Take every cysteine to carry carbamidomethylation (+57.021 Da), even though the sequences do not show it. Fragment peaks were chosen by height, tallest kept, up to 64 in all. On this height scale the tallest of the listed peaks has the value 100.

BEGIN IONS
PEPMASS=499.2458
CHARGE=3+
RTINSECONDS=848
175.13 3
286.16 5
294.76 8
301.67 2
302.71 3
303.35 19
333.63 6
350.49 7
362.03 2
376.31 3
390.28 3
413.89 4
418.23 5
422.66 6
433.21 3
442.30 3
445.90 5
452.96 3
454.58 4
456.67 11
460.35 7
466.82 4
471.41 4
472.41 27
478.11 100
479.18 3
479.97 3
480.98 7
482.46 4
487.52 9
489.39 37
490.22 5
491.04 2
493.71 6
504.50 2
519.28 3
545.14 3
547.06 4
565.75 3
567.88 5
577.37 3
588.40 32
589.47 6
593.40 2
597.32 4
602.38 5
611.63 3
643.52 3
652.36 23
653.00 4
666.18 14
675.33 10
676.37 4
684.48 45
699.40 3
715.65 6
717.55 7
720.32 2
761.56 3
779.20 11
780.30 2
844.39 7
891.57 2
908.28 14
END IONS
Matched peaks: [(303.35, "y2 +RK"), (418.23, "y3 +D"), (588.40, "y5 +VA"), (717.55, "y6 +E"), (684.48, "y12^2"), (456.67, "y12^3"), (519.28, "b5"), (666.18, "b6 +M(+15.99)"), (779.20, "b7 +L"), (908.28, "b8 +E"), (472.41, "y4-NH3"), (489.39, "y4 or y8^2"), (675.33, "b12^2 or y12-H2O^2"), (589.47, "y5 13C"), (780.30, "b7 13C")]
Proposed sequence: KGAM(+15.99)DM(+15.99)LEVADRK
Assignment confidence: 0.99
Chemical formula: C60H106N18O22S2; Theoretical neutral mass: 1494.7170 Da; Error: -1.0 ppm; Protein: R-phenyllactate dehydratase subunit alpha (fldB, A0A136WE19); Location: 67-79

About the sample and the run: Species listed for the study: Acetobacterium wieringae and Anaerotignum neopropionicum DSM 3847. Sample details: strain: Acetobacterium wieringae strain JM + Anaerotignum neopropionicum DSM 3847; material: cell pellet; treatment: carbon monoxide with 20 mM acetate; medium: basal medium with 1 mM formate, 0.1 g/L yeast extract, 20 mM acetate, CO/N2/CO2 (50:30:20) headspace; time: day 15; extract: SDS lysate, in-gel trypsin digest; fraction: gel slice 1. The peptides result from digestion with trypsin. Instrument: LTQ Orbitrap (fragmentation by CID). MS2 resolution: low (0.5 m/z tolerance).